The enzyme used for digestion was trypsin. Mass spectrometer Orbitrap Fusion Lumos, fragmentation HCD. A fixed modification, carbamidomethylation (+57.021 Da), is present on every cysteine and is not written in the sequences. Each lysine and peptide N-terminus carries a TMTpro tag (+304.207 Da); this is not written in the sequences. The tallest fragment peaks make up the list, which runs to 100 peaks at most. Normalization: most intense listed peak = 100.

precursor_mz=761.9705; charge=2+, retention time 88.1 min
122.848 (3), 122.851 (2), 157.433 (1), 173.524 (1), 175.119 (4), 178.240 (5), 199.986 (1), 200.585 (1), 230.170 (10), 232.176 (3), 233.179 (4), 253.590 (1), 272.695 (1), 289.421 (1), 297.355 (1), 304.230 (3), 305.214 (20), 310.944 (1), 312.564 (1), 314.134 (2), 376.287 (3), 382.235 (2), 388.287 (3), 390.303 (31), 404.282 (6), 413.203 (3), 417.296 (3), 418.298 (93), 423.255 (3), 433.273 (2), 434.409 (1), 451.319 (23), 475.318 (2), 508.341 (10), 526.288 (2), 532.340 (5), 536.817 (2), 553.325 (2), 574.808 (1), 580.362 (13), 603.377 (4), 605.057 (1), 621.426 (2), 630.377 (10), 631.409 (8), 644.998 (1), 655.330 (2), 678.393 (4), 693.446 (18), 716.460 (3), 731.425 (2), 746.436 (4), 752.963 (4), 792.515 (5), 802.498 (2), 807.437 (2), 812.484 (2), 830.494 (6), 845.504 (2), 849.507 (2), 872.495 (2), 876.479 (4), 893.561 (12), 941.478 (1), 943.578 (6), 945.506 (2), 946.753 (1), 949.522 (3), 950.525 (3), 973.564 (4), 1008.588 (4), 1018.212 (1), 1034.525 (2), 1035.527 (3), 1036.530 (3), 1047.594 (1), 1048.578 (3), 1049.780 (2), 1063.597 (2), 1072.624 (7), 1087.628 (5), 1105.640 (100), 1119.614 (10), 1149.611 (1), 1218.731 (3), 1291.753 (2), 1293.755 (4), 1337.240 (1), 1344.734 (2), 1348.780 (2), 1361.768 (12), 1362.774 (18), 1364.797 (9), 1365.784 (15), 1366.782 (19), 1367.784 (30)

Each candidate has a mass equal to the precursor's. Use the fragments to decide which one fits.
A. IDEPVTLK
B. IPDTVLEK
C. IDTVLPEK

Choice B (IPDTVLEK). Ion types: b and y; matched: 5 for A, 14 for B and 7 for C.

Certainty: 0.99
Matched peaks: [(305.214, "intact tag"), (314.134, "internal-PDT"), (390.303, "a1"), (413.203, "internal-PDTV"), (418.298, "b1"), (451.319, "y1"), (526.288, "internal-PDTVL"), (553.325, "y7++"), (580.362, "y2"), (630.377, "b3"), (655.330, "internal-PDTVLE"), (693.446, "y3"), (731.425, "b4"), (752.963, "precursor-H2O++"), (792.515, "y4"), (802.498, "a5"), (812.484, "b5-H2O"), (830.494, "b5"), (893.561, "y5"), (943.578, "b6"), (1008.588, "y6"), (1072.624, "b7"), (1087.628, "y7-H2O"), (1105.640, "y7")]
Probably co-isolated: VAQLEQVYIR [z=2] - y1 175.119, b2 475.318, b3 603.377, y5 678.393, b4 716.460, y6 807.437, b5 845.504, b6 973.564, y8 1048.578, y9 1119.614, b9 1348.780